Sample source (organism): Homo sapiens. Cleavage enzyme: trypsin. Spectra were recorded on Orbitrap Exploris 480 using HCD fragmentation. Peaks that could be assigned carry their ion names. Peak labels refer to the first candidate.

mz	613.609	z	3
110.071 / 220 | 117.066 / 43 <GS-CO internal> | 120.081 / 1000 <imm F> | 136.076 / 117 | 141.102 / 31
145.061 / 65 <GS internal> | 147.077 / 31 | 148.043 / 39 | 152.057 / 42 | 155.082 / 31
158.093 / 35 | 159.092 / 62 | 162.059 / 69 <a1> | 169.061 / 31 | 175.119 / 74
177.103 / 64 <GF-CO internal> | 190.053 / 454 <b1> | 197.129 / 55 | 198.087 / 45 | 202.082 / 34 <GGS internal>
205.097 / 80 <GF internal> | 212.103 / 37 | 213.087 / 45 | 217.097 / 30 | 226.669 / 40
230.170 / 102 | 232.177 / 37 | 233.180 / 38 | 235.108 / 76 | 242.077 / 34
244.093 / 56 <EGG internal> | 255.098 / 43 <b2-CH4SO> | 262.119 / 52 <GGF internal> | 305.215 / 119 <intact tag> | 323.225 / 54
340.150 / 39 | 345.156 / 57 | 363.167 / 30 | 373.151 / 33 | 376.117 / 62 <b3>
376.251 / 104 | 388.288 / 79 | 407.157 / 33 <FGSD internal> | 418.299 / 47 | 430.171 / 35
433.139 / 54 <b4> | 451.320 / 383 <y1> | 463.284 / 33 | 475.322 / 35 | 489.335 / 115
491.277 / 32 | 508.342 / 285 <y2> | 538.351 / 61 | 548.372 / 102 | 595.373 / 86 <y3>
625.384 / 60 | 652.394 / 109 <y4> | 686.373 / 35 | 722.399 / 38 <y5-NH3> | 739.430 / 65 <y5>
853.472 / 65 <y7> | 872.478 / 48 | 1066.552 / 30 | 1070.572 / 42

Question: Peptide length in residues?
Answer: Length: 16 residues.

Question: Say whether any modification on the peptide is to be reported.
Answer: Yep: acetylation on the N-terminus, oxidation on M1 and a TMTpro tag on K16.

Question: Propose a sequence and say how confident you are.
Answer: (ac)-M(ox)EGGFGSDFGGSGSGK(tmtpro)
Confidence in the match: very high

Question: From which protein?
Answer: Mitochondrial import inner membrane translocase subunit Tim13 (TIMM13, Q9Y5L4), residues 1 to 16.

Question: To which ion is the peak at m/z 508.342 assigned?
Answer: Ion y2 is the peak at m/z 508.342: the last 2 residues (GK), charge 1+.